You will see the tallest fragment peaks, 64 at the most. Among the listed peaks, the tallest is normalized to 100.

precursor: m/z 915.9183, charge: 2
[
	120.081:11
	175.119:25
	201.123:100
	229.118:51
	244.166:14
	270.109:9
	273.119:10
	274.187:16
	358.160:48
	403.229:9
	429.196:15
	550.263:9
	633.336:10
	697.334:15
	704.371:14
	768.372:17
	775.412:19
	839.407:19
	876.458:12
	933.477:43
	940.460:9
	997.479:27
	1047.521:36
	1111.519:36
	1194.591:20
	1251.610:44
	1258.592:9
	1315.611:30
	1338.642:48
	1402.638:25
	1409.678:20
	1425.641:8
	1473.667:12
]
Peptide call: DIEASGFNGTAAFM[+15.9949]EVR - 0.99
Modifications: oxidation on M14; Formula: C78H119N21O28S; Protein's organism: Homo sapiens; Neutral mass: 1829.822 Da
Peak annotations:
immonium F	120.08
y1	175.12
a2	201.12
b2	229.12
int NGT	273.12
y2	274.19
b3	358.16
y3	403.23
b4	429.20
y4	550.26
y5-CH4SO	633.34
y5	697.33
y6-CH4SO	704.37
y6	768.37
y7-CH4SO	775.41
y7	839.41
y8-CH4SO	876.46
y9-CH4SO	933.48
y8	940.46
y9	997.48
y10-CH4SO	1047.52
y10	1111.52
y11-CH4SO	1194.59
y12-CH4SO	1251.61
y11	1258.59
y12	1315.61
y13-CH4SO	1338.64
y13	1402.64
y14-CH4SO	1409.68
y14	1473.67

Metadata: Species sampled: Homo sapiens. Experimental condition: clinical group: histologically normal; time: adult; material: natural killer cells; extract: SDS-PAGE gel protein fractionation; method: gel fractionation, LTQ Orbitrap Elite; fraction: 06. Protein digestion was performed with trypsin. Frag. method: HCD.